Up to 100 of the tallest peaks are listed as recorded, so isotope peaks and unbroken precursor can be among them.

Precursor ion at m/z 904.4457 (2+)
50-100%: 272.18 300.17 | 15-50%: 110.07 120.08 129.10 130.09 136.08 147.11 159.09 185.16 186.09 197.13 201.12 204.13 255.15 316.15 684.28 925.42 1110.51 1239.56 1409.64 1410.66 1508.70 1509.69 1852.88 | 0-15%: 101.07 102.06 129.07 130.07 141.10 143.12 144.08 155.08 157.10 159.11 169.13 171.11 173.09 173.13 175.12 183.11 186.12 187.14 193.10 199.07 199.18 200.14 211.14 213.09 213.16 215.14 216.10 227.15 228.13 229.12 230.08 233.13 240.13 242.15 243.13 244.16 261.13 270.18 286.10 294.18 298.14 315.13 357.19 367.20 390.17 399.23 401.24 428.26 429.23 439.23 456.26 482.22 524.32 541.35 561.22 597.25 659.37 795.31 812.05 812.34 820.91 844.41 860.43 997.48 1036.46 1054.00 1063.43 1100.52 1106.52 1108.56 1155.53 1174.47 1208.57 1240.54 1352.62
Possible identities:
  WLVGLEGQIQSDDYGK - 0.99
Mass error: -1.1 ppm | Share of listed intensity explained: 57% | Cleavages seen: 13 of 15 | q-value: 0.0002 | Protein match: Spectrin beta chain (sptbn1, A0AB13A3L2) | Stretches of unproven order: W1-L2, G7-Q8
Peak identities: imm. Q at 101.07; imm. E at 102.06; y1-H2O+ at 129.10; y1-NH3+ at 130.09; imm. Y at 136.08; internal-GL-CO at 143.12; y1+ at 147.11; internal-VG at 157.10; imm. W at 159.09; internal-GL at 171.11; internal-LV-CO at 185.16; internal-GQ at 186.09; y2-H2O+ at 186.12; y2+ at 204.13; internal-LV at 213.16; internal-LE-CO at 215.14; internal-QS at 216.10; internal-QI at 242.15; internal-LE at 243.13; internal-LVG at 270.18; a2+ at 272.18; b2+ at 300.17; internal-EGQ at 315.13; y3+ at 367.20; a4+ at 428.26; b4+ at 456.26; y4+ at 482.22; y5+ at 597.25; y6+ at 684.28; y7-NH3+ at 795.31; y7+ at 812.34; y8+ at 925.42; y9-NH3+ at 1036.46; y10+ at 1110.51; y11+ at 1239.56; y12+ at 1352.62; y13+ at 1409.64; y13+ iso1 at 1410.66

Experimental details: Sample source (organism): Danio rerio. Experimental condition: material: larval heads. Enzyme used for proteolysis: trypsin. Instrument for these spectra: Q Exactive. Fragment m/z values are singly charged equivalents where a charge could be assigned, and as recorded otherwise.